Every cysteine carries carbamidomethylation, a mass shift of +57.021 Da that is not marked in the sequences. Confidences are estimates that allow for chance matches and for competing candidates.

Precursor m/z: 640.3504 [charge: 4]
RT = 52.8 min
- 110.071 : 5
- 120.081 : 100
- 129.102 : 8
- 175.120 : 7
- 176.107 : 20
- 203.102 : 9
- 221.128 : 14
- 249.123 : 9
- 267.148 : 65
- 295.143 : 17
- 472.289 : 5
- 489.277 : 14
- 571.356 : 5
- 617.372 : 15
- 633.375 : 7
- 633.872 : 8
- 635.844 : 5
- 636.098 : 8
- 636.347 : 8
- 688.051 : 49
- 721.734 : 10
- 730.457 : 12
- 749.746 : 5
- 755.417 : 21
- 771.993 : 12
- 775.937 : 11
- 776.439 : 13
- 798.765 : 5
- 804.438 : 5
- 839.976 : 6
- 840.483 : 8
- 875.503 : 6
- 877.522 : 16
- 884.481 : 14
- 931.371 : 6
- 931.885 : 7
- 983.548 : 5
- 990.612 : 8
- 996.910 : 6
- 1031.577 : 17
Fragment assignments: 175.120 = y1 +R, 489.277 = y4 +SQV, 617.372 = y5 +K, 730.457 = y6 +L, 877.522 = y7 +F, 990.612 = y8 +L, 633.375 = y10 2+ +FQ, 775.937 = y13 2+ +GID, 839.976 = y14 2+ +K, 875.503 = y15 2+ +A, 1031.577 = y18 2+ +PSQ, 688.051 = y18 3+, 721.734 = y19 3+ +T, 755.417 = y20 3+ +T, 804.438 = y21 3+ +F, 295.143 = b2 +FF, 267.148 = a2, 635.844 = p-H2O 4+, 636.098 = p-NH3 4+, 203.102 = internal TT, 221.128 = internal FT-CO, 249.123 = internal FT, 120.081 = imm F, 633.872 = y10 2+ isotope, 636.347 = p-NH3 4+ isotope, 776.439 = y13 2+ isotope, 840.483 = y14 2+ isotope
Best hit: FFTTPSQAKGIDFQLFLKSQVR (confidence 0.99)
Mods: none
Chemical formula: C120H184N30O32
Theoretical neutral mass: 2557.3693 Da
Error: +1.2 ppm
Share of listed intensity explained: 82%
Cleavages seen: 14 of 21
Order not fixed by the main ion series: P5-Q7, G10-D12, F13-Q14, S19-V21

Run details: The origin of the sample is Homo sapiens. The peptides result from digestion with trypsin. MS/MS fragmentation: HCD.